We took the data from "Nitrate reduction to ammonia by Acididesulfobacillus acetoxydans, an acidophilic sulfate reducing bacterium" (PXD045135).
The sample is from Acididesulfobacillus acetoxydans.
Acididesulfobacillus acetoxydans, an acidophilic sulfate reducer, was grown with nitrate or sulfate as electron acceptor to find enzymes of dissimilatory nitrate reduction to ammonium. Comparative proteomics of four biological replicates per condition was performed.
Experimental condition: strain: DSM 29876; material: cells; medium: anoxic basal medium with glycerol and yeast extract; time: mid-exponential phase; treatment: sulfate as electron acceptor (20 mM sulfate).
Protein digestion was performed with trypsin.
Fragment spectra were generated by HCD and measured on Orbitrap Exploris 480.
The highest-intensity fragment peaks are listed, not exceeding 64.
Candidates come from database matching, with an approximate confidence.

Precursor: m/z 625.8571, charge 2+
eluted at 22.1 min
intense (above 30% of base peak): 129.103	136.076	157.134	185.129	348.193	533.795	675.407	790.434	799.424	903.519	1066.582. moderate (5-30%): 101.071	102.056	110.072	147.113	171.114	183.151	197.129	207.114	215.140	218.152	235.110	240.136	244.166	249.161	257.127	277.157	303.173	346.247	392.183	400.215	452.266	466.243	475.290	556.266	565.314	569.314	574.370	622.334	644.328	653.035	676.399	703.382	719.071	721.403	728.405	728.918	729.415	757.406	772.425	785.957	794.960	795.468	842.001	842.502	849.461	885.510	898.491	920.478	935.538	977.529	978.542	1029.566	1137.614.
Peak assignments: 147.113 y1 +K, 218.152 y2 +A, 346.247 y3 +K, 475.290 y4 +E, 675.407 y6 +TV, 790.434 y7 +D, 903.519 y8 +L, 452.266 y8++, 1066.582 y9 +Y, 533.795 y9++, 1137.614 y10 +A, 569.314 y10++, 185.129 b2 +LA, 348.193 b3 +Y, 129.103 y1-H2O, 772.425 y7-H2O, 885.510 y8-H2O, 157.134 a2, 207.114 int(AY-CO), 235.110 int(AY), 249.161 int(YL-CO), 277.157 int(YL), 392.183 int(YLD), 102.056 immonium E, 136.076 immonium Y
Leading candidate: LAYLDTVEKAK
Posterior probability: 99%
PTMs: none; Chemical formula: C57H95N13O18; Theoretical neutral mass: 1249.6918 Da; Mass error: +6.3 ppm; Intensity explained: 64%; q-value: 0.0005; Protein match: MarR-type HTH domain (DEACI_0670, A0A8S0WW30); Organism: Acididesulfobacillus acetoxydans; Peptide ends: one end was not made by the enzyme